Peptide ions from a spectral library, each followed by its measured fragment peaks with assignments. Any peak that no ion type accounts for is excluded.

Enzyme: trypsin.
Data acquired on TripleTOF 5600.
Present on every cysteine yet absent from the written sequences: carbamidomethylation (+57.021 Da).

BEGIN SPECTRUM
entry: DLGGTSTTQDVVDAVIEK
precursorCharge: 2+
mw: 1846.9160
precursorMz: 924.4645
# M/Z | Height [%] | assignment
216.0985 | 1.0 | internal GGT
276.1591 | 3.2 | y2
343.1588 | 2.6 | b4
389.2381 | 11.6 | y3
416.2116 | 2.3 | a5
444.2107 | 3.3 | b5
488.3069 | 5.1 | y4
513.2308 | 2.9 | b6-H2O
559.3499 | 4.2 | y5
614.2695 | 1.9 | b7-H2O
632.2990 | 2.6 | b7
674.3702 | 10.1 | y6
715.3166 | 4.1 | b8-H2O
733.3381 | 3.2 | b8
773.4355 | 8.5 | y7
810.4057 | 3.3 | y16++
843.3789 | 3.3 | b9-H2O
872.4935 | 3.8 | y8
987.5202 | 7.3 | y9
1098.5785 | 2.2 | y10-NH3
1115.5905 | 6.8 | y10
1174.5425 | 2.7 | b12
1216.6350 | 10.5 | y11
1317.6815 | 9.4 | y12
1360.6191 | 1.4 | b14
1387.7103 | 1.2 | y13-NH3
1404.7318 | 8.7 | y13
1459.6973 | 6.4 | b15
1505.7688 | 3.1 | y14
1847.9178 | 100.0 | precursor
END SPECTRUM
ID confidence: very strong

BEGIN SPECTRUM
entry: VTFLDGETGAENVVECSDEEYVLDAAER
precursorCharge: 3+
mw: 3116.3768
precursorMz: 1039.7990
# M/Z | Height [%] | assignment
120.0816 | 1.4 | imm F
136.0764 | 1.6 | imm Y
175.1193 | 4.8 | y1
229.1201 | 3.7 | internal LD
245.0781 | 1.6 | internal DE
259.0897 | 1.4 | internal EE
290.0781 | 1.8 | internal EC
293.1111 | 1.6 | internal EY
304.1599 | 22.7 | y2
330.1811 | 6.0 | b3-H2O
332.1074 | 2.3 | internal SDE
348.1915 | 2.3 | b3
375.2003 | 34.7 | y3
446.2348 | 55.8 | y4
461.1535 | 3.7 | internal SDEE
461.2751 | 6.9 | b4
492.1373 | 6.5 | internal ECSD
561.2630 | 100.0 | y5
576.3004 | 10.4 | b5
674.3450 | 93.1 | y6
762.3680 | 18.3 | b7
773.4151 | 62.0 | y7
845.4101 | 5.0 | b8-H2O
863.4164 | 11.3 | b8
920.4447 | 7.3 | b9
936.4758 | 63.2 | y8
973.4579 | 9.4 | b10-H2O
991.4727 | 18.1 | b10
1065.5210 | 26.0 | y9
1120.5072 | 19.3 | b11
1178.5220 | 5.5 | y21++
1194.5574 | 15.3 | y10
1234.5546 | 24.9 | b12
1309.5894 | 17.6 | y11
1315.6116 | 15.4 | b13-H2O
1333.6250 | 7.3 | b13
1396.6111 | 24.9 | y12
1414.6937 | 6.3 | b14-H2O
1415.6733 | 2.6 | b14-NH3
1432.6954 | 33.9 | b14
1538.6357 | 3.0 | y13-H2O
1556.6562 | 6.1 | y13
1561.7258 | 22.6 | b15
1667.6763 | 5.3 | y14-H2O
1685.6902 | 37.4 | y14
1721.7725 | 6.3 | b16
1784.7592 | 9.7 | y15
1808.8081 | 1.3 | b17
1923.8203 | 2.3 | b18
2181.8918 | 13.1 | b20
2344.9773 | 16.7 | b21
2444.0232 | 23.7 | b22
2557.1436 | 16.4 | b23
2743.1877 | 8.6 | b25
2814.2393 | 10.3 | b26
3117.3816 | 62.7 | precursor
END SPECTRUM
ID confidence: very strong

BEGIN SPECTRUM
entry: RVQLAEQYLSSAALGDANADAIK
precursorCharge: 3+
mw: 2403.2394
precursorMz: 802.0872
# M/Z | Height [%] | assignment
136.0754 | 6.0 | imm Y
147.1134 | 3.1 | y1
230.1122 | 1.0 | internal SAA
258.1093 | 3.2 | internal EQ
260.1927 | 2.1 | y2
317.1482 | 1.8 | internal SSAA
331.2315 | 5.2 | y3
372.1520 | 2.2 | internal DANA
384.2318 | 1.4 | b3
413.2354 | 2.8 | b7++
446.2602 | 5.0 | y4
469.3279 | 1.5 | a4
497.3195 | 6.1 | b4
517.2988 | 3.4 | y5
568.3563 | 6.7 | b5
594.8190 | 5.7 | b10++
631.3412 | 7.3 | y6
697.3976 | 10.6 | b6
700.8604 | 1.5 | b13-NH3++
702.3775 | 11.9 | y7
796.0753 | 1.2 | precursor-H2O+++
796.4211 | 1.2 | precursor-NH3+++
807.4439 | 1.4 | b7-H2O
808.4363 | 1.7 | b7-NH3
817.3999 | 20.4 | y8
825.4548 | 35.0 | b7
851.9512 | 1.2 | b16++
856.4171 | 1.9 | y9-H2O
874.4268 | 100.0 | y9
960.5299 | 5.9 | a8
970.4988 | 1.0 | b8-H2O
971.4928 | 1.9 | b8-NH3
987.5096 | 25.8 | y10
988.5162 | 49.5 | b8
1041.5232 | 1.3 | y11-NH3
1058.5491 | 24.9 | y11
1073.0352 | 1.2 | b21++
1073.6074 | 4.1 | a9
1101.6010 | 11.7 | b9
1129.5808 | 10.0 | y12
1170.6257 | 3.2 | b10-H2O
1188.6439 | 3.8 | b10
1216.6174 | 2.3 | y13
1257.6602 | 4.2 | b11-H2O
1275.6821 | 1.0 | b11
1303.6571 | 6.1 | y14
1328.6982 | 17.5 | b12-H2O
1346.7090 | 9.0 | b12
1417.7432 | 19.2 | b13
1530.8252 | 14.7 | b14
1587.8490 | 3.9 | b15
1773.9064 | 1.5 | b17
1958.9755 | 1.3 | b19
2404.2419 | 10.3 | precursor
END SPECTRUM
ID confidence: very strong